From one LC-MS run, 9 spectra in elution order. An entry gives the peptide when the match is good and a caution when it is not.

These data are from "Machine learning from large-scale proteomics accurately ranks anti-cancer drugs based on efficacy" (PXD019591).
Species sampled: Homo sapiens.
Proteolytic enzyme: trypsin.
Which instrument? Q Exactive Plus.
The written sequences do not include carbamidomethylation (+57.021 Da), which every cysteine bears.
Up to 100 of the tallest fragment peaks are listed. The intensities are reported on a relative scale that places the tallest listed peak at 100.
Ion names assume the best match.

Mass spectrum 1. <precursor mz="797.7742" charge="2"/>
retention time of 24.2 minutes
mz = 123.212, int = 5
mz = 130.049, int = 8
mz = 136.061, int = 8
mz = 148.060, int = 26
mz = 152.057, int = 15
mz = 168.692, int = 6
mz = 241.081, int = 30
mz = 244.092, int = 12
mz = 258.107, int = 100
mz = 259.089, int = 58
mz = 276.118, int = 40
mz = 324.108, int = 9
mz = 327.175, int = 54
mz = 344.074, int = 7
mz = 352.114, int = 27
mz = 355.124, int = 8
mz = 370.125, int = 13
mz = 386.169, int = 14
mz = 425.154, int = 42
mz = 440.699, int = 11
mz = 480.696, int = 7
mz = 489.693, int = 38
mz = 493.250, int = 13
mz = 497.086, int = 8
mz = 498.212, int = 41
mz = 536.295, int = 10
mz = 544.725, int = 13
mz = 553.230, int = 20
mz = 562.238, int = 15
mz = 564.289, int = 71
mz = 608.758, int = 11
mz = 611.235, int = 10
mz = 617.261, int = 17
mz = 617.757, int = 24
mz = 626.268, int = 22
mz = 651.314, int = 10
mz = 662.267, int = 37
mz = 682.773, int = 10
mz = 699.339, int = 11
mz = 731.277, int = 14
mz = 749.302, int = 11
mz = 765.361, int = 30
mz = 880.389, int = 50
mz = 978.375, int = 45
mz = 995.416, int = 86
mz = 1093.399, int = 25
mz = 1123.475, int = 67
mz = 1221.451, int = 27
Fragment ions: 130.049 y1-H2O | 148.060 y1 | 244.092 internal-DQ | 258.107 y2-H2O | 259.089 y2-NH3 | 276.118 y2 | 324.108 b2 | 327.175 b3-H3PO4 | 386.169 y3-H2O | 425.154 b3 | 489.693 b9-H3PO4^2 | 611.235 b11-H3PO4^2 | 662.267 b6-H3PO4 | 749.302 b7-H3PO4 | 978.375 b9-H3PO4 | 1093.399 b10-H3PO4 | 1221.451 b11-H3PO4
Interpretation: S[Phospho]RTPS[Phospho]ASNDDQQE
Chance of being right: 0.50
Other possibilities: SRT[Phospho]PS[Phospho]ASNDDQQE (0.40); SRT[Phospho]PSAS[Phospho]NDDQQE (0.05)
The site of the modification is ambiguous.
From protein: Small glutamine-rich tetratricopeptide repeat-containing protein alpha (SGTA, O43765)
Precursor neutral mass: 1593.534 Da

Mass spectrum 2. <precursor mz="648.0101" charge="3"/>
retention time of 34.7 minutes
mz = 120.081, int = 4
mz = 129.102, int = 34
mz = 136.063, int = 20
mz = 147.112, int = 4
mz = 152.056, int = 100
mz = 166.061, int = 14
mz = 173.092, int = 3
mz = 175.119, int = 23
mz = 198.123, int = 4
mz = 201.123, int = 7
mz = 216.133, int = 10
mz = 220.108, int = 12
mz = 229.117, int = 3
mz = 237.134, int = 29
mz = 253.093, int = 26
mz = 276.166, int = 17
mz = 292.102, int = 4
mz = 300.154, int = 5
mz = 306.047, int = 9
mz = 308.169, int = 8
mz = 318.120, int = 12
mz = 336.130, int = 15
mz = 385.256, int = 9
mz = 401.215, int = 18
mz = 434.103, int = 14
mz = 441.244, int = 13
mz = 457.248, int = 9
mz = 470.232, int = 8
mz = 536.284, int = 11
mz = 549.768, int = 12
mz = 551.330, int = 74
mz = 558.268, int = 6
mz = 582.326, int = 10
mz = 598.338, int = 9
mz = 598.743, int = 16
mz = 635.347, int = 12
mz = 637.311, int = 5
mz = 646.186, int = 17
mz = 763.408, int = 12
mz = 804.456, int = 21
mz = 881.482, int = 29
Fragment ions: 175.119 y1 | 237.134 b2 | 300.154 internal-ADL | 308.169 b3 | 401.215 y3 | 441.244 y8-H3PO4^2 | 470.232 y4-H3PO4 | 536.284 b5 | 598.338 y5-H3PO4 | 635.347 b6 | 804.456 y15-H3PO4^2 | 881.482 y8-H3PO4
Interpretation: VHADLVISKPVSKS[Phospho]PER
Chance of being right: 0.98
Bond coverage: 6 of 16
From protein: AT-rich interactive domain-containing protein 4B (ARID4B, Q4LE39)
Precursor neutral mass: 1941.008 Da

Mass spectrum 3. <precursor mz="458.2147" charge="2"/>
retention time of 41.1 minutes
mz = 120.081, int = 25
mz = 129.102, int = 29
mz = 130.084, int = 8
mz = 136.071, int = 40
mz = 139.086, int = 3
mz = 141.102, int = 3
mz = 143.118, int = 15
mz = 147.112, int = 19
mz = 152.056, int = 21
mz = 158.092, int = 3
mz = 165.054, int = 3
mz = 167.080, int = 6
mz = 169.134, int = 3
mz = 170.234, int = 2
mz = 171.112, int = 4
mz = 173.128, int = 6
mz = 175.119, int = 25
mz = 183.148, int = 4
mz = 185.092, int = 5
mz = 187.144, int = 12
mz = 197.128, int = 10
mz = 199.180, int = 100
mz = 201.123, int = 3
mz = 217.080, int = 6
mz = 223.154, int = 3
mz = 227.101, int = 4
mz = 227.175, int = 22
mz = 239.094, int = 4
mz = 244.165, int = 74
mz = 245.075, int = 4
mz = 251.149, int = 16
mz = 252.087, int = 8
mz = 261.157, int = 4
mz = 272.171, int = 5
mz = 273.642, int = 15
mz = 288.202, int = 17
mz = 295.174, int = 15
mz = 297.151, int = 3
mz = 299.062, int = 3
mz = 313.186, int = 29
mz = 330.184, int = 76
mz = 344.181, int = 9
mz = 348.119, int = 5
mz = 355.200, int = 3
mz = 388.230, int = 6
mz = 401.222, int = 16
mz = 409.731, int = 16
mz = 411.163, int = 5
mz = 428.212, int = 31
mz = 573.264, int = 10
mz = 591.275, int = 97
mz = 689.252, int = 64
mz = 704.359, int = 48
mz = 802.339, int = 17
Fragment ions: 129.102 y1-H2O | 130.084 y1-NH3 | 147.112 y1 | 199.180 a2 | 227.175 b2 | 244.165 y2 | 313.186 y3-H3PO4 | 411.163 y3 | 428.212 y4-H3PO4 | 591.275 y5-H3PO4 | 689.252 y5 | 704.359 y6-H3PO4 | 802.339 y6
Interpretation: LLYDS[Phospho]PK
Chance of being right: 0.99
Bond coverage: 5 of 6
From protein: MAP kinase-activated protein kinase 3 (MAPKAPK3, Q16644)
Precursor neutral mass: 914.415 Da

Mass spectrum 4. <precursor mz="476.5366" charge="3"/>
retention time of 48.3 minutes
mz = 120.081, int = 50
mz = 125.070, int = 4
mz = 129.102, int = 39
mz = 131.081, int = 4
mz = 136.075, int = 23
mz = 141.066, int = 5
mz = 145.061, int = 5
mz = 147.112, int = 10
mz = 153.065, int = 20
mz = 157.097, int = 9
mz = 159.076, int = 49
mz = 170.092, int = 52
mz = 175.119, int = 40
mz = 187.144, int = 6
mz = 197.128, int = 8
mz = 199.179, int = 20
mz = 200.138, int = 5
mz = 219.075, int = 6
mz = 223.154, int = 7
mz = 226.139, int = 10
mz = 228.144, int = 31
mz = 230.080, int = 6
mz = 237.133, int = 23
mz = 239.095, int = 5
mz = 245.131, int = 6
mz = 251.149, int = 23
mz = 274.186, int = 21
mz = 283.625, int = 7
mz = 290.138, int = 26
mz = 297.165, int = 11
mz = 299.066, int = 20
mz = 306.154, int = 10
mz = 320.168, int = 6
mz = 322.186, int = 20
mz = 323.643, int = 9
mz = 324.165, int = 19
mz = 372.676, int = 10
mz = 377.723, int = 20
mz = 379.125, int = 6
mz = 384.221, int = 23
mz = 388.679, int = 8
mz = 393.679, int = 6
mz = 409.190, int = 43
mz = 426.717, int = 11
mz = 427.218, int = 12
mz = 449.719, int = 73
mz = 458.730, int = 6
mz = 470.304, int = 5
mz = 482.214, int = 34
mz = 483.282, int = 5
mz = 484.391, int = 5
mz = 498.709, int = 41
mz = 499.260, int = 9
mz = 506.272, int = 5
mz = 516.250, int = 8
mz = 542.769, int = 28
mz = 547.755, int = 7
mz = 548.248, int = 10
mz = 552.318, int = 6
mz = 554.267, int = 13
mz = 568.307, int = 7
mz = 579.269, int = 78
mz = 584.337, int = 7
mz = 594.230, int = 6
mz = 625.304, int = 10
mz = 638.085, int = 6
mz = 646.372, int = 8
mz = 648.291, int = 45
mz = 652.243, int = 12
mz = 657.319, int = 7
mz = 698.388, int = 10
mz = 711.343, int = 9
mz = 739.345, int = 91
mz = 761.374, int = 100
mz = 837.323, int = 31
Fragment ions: 120.081 imm F | 175.119 y1 | 290.138 y4^2 | 306.154 internal-SVH-H2O | 322.186 y2 | 324.165 internal-SVH | 449.719 y7-H3PO4^2 | 482.214 y3 | 498.709 y7^2 | 542.769 y9-H3PO4^2 | 548.248 y8^2 | 579.269 y4 | 648.291 y5-H3PO4 | 761.374 y6-H3PO4
Interpretation: NMSVHLS[Phospho]PCFR
Chance of being right: 0.99
Bond coverage: 6 of 10
From protein: Small ribosomal subunit protein uS17 (RPS11, P62280)
Precursor neutral mass: 1426.588 Da

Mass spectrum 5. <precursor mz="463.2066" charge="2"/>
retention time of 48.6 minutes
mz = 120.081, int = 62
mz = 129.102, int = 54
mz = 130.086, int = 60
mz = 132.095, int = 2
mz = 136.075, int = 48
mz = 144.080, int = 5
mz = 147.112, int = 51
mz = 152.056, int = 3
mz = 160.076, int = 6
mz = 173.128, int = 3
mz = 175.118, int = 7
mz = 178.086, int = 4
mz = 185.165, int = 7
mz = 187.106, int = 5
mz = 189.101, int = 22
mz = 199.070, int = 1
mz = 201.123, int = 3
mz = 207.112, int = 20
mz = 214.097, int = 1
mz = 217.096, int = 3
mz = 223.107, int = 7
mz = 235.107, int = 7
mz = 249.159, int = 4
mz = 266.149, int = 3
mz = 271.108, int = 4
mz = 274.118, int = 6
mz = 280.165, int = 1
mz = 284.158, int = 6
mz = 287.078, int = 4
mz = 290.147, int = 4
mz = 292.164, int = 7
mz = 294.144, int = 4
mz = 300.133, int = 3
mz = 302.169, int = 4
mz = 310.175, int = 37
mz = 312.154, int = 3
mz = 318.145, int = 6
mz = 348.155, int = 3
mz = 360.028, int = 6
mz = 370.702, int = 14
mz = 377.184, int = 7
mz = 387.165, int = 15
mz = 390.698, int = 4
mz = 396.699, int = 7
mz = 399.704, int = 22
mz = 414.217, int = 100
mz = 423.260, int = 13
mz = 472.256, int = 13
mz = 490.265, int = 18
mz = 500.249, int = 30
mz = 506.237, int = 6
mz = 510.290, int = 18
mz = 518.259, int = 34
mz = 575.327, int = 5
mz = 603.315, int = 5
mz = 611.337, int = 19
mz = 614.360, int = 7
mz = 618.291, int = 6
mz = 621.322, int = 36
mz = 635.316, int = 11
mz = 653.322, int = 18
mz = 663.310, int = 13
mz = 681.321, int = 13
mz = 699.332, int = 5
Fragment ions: 120.081 imm F | 129.102 y1-H2O | 130.086 y1-NH3 | 136.075 imm Y | 147.112 y1 | 173.128 internal-SL-CO | 201.123 internal-SL | 217.096 b2-H3PO4 | 284.158 internal-TSL-H2O | 287.078 a2 | 292.164 y2-H2O | 302.169 internal-TSL | 310.175 y2 | 318.145 b3-H3PO4 | 370.702 y6-H2O^2 | 414.217 precursor-H3PO4^2 | 423.260 y3 | 510.290 y4 | 518.259 b5-H3PO4 | 611.337 y5 | 681.321 b6-H3PO4
Interpretation: S[Phospho]FTSLYK
Chance of being right: 0.98
Bond coverage: 5 of 6
From protein: Centrosomal protein of 170 kDa (CEP170, Q5SW79)
Precursor neutral mass: 924.399 Da

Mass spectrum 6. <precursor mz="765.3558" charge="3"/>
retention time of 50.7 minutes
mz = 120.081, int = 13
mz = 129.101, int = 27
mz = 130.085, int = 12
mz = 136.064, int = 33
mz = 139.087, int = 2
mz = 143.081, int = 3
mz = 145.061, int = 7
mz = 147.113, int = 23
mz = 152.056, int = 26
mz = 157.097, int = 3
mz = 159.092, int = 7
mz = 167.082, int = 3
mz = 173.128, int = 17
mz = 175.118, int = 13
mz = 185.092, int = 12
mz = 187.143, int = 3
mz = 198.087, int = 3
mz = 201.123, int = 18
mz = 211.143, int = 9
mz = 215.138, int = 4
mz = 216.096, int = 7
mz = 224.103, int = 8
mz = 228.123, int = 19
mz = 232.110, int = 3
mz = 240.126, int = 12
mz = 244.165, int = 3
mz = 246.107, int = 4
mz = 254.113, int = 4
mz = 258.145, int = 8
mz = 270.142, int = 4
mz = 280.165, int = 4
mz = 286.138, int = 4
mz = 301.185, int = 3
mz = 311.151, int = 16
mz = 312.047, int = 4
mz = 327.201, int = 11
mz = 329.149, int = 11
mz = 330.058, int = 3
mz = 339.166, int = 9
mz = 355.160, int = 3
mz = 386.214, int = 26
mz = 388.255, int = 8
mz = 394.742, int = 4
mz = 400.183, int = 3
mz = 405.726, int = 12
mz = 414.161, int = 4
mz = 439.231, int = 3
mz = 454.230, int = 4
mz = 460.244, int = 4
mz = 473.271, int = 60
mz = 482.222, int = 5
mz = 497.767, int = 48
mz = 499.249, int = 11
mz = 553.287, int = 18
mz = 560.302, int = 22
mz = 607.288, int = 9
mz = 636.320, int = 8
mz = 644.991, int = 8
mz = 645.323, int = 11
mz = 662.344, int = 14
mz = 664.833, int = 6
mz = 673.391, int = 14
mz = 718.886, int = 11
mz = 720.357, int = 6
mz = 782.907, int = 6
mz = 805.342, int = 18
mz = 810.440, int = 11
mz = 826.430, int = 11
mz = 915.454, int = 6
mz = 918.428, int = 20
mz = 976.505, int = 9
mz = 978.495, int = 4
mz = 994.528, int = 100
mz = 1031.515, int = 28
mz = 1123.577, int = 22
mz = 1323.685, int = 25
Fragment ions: 129.101 y1-H2O | 130.085 y1-NH3 | 145.061 b2 | 147.113 y1 | 157.097 internal-PS-CO | 167.082 internal-PS-H2O | 173.128 internal-LS-CO | 185.092 internal-PS | 198.087 internal-SGA-H2O | 201.123 internal-LS | 216.096 internal-SGA | 246.107 b3 | 258.145 y2-NH3 | 286.138 internal-IGD | 329.149 b4-H2O | 388.255 y3 | 405.726 y7^2 | 497.767 y9^2 | 553.287 y10-H2O^2 | 560.302 y5 | 662.344 y12^2 | 673.391 y6 | 718.886 y13^2 | 782.907 y15^2 | 810.440 y7 | 826.430 y16^2 | 976.505 y9-H2O | 994.528 y9 | 1123.577 y10 | 1323.685 y12
Interpretation: SGTTS[Phospho]ESGALSLEPSHIGDLQK
Chance of being right: 0.45
Other possibilities: SGTT[Phospho]SESGALSLEPSHIGDLQK (0.45); SGT[Phospho]TSESGALSLEPSHIGDLQK (0.10)
The site of the modification is ambiguous.
From protein: FMR1-interacting protein NUFIP2 (NUFIP2, Q7Z417)
Precursor neutral mass: 2293.046 Da

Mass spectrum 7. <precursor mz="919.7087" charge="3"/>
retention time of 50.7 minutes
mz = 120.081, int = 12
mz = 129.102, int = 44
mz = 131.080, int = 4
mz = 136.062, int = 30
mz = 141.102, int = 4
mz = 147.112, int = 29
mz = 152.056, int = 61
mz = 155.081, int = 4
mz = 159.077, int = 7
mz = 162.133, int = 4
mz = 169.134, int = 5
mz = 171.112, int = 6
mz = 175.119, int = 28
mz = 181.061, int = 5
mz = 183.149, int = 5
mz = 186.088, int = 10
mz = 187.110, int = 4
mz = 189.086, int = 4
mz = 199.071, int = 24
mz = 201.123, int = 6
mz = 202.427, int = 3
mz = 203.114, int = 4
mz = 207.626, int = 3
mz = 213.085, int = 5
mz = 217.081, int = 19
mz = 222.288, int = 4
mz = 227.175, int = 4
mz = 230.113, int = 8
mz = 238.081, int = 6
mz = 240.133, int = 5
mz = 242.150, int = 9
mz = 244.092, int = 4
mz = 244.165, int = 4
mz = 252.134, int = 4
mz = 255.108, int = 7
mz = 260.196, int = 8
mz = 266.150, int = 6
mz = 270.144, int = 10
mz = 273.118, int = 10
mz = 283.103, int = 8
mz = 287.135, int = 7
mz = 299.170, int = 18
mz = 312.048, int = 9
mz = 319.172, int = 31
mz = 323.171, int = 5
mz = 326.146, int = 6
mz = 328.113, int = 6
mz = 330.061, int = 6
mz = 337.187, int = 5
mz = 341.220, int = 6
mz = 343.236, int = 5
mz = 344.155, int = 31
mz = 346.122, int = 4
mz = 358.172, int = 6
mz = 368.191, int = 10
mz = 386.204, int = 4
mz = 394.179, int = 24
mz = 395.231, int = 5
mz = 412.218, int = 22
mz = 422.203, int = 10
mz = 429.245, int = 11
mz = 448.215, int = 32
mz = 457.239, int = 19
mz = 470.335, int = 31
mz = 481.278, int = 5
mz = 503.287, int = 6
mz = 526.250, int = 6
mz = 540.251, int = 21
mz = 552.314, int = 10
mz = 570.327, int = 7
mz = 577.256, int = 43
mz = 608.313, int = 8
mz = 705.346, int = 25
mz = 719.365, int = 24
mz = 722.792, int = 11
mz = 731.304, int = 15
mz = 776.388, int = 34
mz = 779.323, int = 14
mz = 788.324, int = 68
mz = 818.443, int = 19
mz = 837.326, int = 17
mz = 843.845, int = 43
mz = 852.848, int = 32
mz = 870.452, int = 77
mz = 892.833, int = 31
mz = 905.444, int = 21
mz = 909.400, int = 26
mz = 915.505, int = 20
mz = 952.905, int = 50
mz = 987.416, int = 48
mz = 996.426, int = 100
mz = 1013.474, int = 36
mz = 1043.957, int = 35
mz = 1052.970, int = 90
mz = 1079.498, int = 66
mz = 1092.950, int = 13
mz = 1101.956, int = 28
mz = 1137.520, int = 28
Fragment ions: 131.080 a2 | 159.077 b2 | 175.119 y1 | 255.108 internal-SQG-H2O | 273.118 internal-SQG | 287.135 b3 | 299.170 internal-QGL | 319.172 y3 | 326.146 b4-H2O | 344.155 b4 | 386.204 internal-SQGL | 429.245 a5 | 448.215 y4 | 457.239 b5 | 540.251 y10^2 | 552.314 b6-H2O | 570.327 b6 | 577.256 y5 | 705.346 y6 | 776.388 y7 | 837.326 y15-H3PO4^2 | 905.444 y8 | 1079.498 y10 | 1101.956 y20-H3PO4^2
Interpretation: ASQGLLSSIENS[Phospho]ES[Phospho]DSSEAKEEGSR
Chance of being right: 0.60
Other possibilities: ASQGLLS[Phospho]S[Phospho]IENSESDSSEAKEEGSR (0.10); ASQGLLSS[Phospho]IENS[Phospho]ESDSSEAKEEGSR (0.10); ASQGLLS[Phospho]SIENS[Phospho]ESDSSEAKEEGSR (0.10)
The site of the modification is ambiguous.
From protein: Telomere-associated protein RIF1 (RIF1, Q5UIP0)
Precursor neutral mass: 2756.104 Da

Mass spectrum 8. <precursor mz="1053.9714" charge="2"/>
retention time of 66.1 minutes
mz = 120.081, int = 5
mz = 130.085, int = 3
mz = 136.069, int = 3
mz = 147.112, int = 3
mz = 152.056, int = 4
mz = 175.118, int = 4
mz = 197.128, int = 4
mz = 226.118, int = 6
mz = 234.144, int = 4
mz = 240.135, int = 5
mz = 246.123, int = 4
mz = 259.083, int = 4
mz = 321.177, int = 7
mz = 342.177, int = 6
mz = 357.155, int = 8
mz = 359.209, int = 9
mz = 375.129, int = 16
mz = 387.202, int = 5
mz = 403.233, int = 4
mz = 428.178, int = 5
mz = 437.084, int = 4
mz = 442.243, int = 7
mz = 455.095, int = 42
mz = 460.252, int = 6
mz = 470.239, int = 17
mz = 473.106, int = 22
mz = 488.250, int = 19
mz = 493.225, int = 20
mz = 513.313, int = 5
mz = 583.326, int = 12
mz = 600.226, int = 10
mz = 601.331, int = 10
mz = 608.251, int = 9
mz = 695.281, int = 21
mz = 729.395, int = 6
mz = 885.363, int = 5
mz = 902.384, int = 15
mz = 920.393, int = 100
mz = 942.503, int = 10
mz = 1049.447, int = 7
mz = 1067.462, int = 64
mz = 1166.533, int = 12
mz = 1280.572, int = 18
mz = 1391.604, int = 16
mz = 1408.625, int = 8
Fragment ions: 120.081 imm F | 130.085 y1-NH3 | 147.112 y1 | 226.118 internal-PQ | 234.144 y2 | 240.135 b3-H3PO4 | 321.177 y3 | 342.177 internal-QNV | 387.202 b4-H3PO4 | 428.178 internal-PQSD | 488.250 b5-H3PO4 | 493.225 y5 | 600.226 internal-PQSDGD | 601.331 b6-H3PO4 | 608.251 y6 | 695.281 y7 | 729.395 b7-H3PO4 | 902.384 y9-H2O | 920.393 y9 | 942.503 b9-H3PO4 | 1049.447 y10-H2O | 1067.462 y10 | 1166.533 y11 | 1280.572 y12 | 1391.604 y13-NH3 | 1408.625 y13
Interpretation: IGS[Phospho]FTIQNVFPQSDGDSSK
Chance of being right: 0.70
Other possibilities: IGSFT[Phospho]IQNVFPQSDGDSSK (0.30)
The site of the modification is ambiguous.
From protein: Heat shock 70 kDa protein 4L (HSPA4L, O95757)
Precursor neutral mass: 2105.928 Da

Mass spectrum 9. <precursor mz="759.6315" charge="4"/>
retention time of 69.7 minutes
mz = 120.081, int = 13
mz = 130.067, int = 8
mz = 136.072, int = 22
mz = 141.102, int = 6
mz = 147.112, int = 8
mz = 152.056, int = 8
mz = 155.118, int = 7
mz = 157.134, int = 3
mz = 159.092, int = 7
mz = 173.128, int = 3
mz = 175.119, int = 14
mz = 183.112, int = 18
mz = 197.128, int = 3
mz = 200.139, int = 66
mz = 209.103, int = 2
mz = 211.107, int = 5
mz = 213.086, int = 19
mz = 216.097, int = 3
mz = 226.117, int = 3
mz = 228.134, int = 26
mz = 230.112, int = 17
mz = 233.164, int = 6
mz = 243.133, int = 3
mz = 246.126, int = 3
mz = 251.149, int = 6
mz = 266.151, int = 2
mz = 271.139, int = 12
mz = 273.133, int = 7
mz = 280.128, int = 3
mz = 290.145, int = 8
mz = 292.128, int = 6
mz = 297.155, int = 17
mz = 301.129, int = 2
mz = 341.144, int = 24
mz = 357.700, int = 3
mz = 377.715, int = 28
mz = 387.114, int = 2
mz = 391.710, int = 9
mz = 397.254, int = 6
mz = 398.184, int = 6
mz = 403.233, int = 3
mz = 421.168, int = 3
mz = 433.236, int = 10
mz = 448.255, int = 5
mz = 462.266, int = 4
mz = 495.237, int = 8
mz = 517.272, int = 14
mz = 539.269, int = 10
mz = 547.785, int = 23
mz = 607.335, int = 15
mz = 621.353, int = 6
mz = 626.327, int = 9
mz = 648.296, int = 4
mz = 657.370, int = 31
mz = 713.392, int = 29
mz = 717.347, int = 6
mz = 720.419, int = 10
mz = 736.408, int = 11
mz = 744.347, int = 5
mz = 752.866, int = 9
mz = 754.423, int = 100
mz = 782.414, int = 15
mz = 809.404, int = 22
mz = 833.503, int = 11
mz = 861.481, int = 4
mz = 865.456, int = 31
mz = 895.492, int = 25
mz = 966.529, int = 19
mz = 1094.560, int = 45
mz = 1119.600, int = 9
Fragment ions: 147.112 y1 | 159.092 imm W | 200.139 a2 | 209.103 internal-HA | 211.107 b2-NH3 | 213.086 internal-PD | 226.117 internal-QP | 228.134 b2 | 251.149 internal-HL | 273.133 internal-YH-CO | 297.155 b3-H3PO4 | 301.129 internal-YH | 341.144 internal-PDQ | 377.715 y6^2 | 397.254 y3 | 398.184 internal-PYH | 495.237 internal-PPYH | 539.269 y9-NH3^2 | 547.785 y9^2 | 657.370 y5 | 717.347 b13-H3PO4^2 | 752.866 b14-H3PO4^2 | 754.423 y6 | 809.404 b15-H3PO4^2 | 865.456 y7-NH3 | 1094.560 y9
Interpretation: NLS[Phospho]SDDANVLVWHALLLPDQPPYHLK
Chance of being right: 0.70
Other possibilities: NLSS[Phospho]DDANVLVWHALLLPDQPPYHLK (0.20)
The site of the modification is ambiguous.
From protein: Ubiquitin/ISG15-conjugating enzyme E2 L6 (UBE2L6, O14933)
Precursor neutral mass: 3034.497 Da